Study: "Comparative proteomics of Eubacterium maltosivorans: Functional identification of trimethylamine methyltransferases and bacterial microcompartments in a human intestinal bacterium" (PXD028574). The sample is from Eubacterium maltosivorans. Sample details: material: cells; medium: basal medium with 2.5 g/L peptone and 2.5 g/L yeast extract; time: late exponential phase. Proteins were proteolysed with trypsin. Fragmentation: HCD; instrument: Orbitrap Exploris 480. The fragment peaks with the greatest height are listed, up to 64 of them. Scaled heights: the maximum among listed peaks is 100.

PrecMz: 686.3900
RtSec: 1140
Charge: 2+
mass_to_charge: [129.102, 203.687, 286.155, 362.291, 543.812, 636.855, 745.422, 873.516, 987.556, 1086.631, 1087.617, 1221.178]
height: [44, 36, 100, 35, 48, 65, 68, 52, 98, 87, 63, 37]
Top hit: VWVNKGEILTGR
Match confidence: good
Competing matches: none
Modifications: none
Chemical formula: C62H102N18O17
Mass error: -1.2 ppm
Cleavages seen: 5 of 11
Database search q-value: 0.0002
Measured neutral mass: 1370.765 Da
Order taken from the database: G6-R12
Peaks accounted for:
y7 745.42
y8 873.52
y9 987.56
y10 1086.63
y10^2 543.81
y11^2 636.86
b2 286.16